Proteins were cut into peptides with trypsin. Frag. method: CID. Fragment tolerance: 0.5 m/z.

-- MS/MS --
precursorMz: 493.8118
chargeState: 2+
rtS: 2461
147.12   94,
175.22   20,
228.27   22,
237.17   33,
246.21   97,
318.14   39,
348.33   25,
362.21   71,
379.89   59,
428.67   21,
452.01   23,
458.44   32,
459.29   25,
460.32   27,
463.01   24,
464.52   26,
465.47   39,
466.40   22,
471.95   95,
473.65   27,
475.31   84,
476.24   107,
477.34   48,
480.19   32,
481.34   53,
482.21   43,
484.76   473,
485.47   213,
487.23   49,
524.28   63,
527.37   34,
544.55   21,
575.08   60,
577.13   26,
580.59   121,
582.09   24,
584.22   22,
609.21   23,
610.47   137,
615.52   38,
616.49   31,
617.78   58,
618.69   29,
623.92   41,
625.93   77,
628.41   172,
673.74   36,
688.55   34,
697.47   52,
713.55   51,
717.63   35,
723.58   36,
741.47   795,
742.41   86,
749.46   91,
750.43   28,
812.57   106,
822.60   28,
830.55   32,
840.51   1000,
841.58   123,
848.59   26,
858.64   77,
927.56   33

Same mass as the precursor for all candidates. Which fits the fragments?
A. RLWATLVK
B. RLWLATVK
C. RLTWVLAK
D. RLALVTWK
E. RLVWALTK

The answer is A, RLWATLVK. For the b and y ions, the match counts are 9 for A, 6 for B, 5 for C, 4 for D and 6 for E.

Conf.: 0.99
Labelled peaks:
y1: 147.12
y2-H2O: 228.27
y2: 246.21
y4: 460.32
precursor-H2O++: 484.76
b4: 527.37
b5-H2O: 610.47
b5: 628.41
b6: 741.47
b6 iso1: 742.41
y7-H2O or a7: 812.57
b7-H2O: 822.60
y7: 830.55
b7: 840.51
b7 iso1: 841.58